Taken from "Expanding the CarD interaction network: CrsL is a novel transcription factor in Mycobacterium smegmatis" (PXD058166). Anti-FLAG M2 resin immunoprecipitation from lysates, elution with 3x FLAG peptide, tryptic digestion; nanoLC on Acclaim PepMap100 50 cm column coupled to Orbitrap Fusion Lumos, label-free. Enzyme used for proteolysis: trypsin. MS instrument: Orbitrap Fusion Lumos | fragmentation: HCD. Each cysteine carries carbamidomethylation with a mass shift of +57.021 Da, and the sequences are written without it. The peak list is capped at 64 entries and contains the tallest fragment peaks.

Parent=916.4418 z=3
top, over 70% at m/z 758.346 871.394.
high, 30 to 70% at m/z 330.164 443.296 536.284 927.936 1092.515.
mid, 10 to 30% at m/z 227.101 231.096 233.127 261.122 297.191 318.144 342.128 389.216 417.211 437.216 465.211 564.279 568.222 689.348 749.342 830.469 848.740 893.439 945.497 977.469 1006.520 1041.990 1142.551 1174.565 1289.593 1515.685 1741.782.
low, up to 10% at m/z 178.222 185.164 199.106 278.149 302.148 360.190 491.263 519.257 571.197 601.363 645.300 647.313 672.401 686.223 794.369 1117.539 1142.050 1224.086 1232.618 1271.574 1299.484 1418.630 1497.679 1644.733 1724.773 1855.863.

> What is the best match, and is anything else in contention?
FGPYVTEVLPEPEDGGDDGTAGTPAKK - confident

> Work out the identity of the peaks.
[(199.106, "internal-TP"), (227.101, "internal-PE"), (231.096, "internal-TE"), (233.127, "internal-PY-CO"), (261.122, "internal-PY"), (297.191, "internal-PAK"), (302.148, "b3"), (318.144, "internal-GPY"), (330.164, "internal-VTE"), (342.128, "internal-PED"), (360.190, "internal-PYV"), (417.211, "internal-GPYV"), (437.216, "a4"), (443.296, "y4"), (465.211, "b4"), (536.284, "a5"), (564.279, "b5"), (568.222, "internal-PEPED"), (571.197, "internal-PEDGGD"), (601.363, "y6"), (645.300, "y14(2+)"), (647.313, "b6-H2O"), (672.401, "y7"), (689.348, "internal-PYVTEV"), (749.342, "y16-H2O(2+)"), (758.346, "y16(2+)"), (794.369, "b7"), (830.469, "y9"), (871.394, "y18(2+)"), (893.439, "b8"), (927.936, "y19(2+)"), (945.497, "y10"), (977.469, "y20(2+)"), (1006.520, "b9"), (1041.990, "y21(2+)"), (1092.515, "y22(2+)"), (1117.539, "y12"), (1142.050, "y23(2+)"), (1142.551, "y23(2+) iso1"), (1174.565, "y13"), (1232.618, "b11"), (1271.574, "y14-H2O"), (1289.593, "y14"), (1418.630, "y15"), (1497.679, "y16-H2O"), (1515.685, "y16"), (1644.733, "y17"), (1741.782, "y18")]

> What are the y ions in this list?
y4, y6, y7, y9, y10, y12, y13, y14, y15, y16, y17, y18, y19, y20, y21, y22 and y23.

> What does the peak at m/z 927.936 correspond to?
For m/z 927.936, the assignment is y19(2+): the last 19 residues (LPEPEDGGDDGTAGTPAKK), charge 2+.

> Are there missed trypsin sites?
1: after K26.

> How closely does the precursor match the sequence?
The calculated value is m/z 916.4397, and the resulting error is +2.3 ppm.